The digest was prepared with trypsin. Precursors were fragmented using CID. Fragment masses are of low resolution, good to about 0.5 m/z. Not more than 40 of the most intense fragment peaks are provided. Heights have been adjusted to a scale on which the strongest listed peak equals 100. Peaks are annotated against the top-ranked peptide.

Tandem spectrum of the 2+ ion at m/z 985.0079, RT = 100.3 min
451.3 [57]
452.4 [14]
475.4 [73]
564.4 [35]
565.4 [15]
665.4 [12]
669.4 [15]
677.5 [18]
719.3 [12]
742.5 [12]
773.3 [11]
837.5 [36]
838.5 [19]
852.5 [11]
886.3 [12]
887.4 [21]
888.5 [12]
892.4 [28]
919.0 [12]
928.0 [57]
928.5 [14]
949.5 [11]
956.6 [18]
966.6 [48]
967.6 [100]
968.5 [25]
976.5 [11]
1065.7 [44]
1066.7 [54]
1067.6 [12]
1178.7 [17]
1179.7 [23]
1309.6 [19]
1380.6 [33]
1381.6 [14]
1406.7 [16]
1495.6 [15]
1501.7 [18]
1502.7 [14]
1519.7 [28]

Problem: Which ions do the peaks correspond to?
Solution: 451.3 is y1; 564.4 is y2; 677.5 is y3; 837.5 is y4; 966.6 is y5; 1065.7 is y6; 1178.7 is y7; 949.5 is y5-NH3; 773.3 is b7-H2O; 886.3 is b8-H2O; 887.4 is b8-NH3; 1501.7 is b13-NH3; 452.4 is y1 iso1; 565.4 is y2 iso1; 838.5 is y4 iso1; 888.5 is b8-NH3 iso1; 1502.7 is b13-NH3 iso1

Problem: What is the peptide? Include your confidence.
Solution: {"SEETNTEIVEC[Carbamidomethyl]ILK[TMTpro]": 0.99}

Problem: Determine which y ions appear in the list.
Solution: y1, y2, y3, y4, y5, y6 and y7.